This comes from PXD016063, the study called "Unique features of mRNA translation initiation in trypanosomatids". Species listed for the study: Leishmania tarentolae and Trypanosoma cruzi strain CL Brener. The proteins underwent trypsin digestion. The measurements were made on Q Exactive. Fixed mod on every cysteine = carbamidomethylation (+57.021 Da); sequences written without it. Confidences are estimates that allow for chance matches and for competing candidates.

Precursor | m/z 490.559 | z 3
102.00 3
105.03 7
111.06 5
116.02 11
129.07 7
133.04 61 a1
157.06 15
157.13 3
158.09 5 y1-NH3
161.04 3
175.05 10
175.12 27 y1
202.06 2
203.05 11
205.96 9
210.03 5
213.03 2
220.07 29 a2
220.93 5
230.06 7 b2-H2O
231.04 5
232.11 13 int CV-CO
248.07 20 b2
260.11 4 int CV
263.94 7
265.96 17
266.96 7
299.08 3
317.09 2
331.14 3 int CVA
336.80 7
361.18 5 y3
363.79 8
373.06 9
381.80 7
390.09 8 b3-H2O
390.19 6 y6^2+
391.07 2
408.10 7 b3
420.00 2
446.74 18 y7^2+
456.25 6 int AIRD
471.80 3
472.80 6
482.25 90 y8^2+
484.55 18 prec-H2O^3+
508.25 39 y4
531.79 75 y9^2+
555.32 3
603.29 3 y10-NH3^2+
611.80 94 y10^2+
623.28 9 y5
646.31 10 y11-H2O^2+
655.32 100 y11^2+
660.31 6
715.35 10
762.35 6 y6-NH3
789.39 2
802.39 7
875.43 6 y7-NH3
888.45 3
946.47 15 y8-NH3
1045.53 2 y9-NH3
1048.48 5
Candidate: CSCVAIRDFGER (confident, 99%)
Mods: only the fixed ones
Monoisotopic mass: 1468.6551 Da
Share of listed intensity explained: 76%
Bond coverage: 10 of 11
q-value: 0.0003
Residues whose order the peaks leave open: G10-E11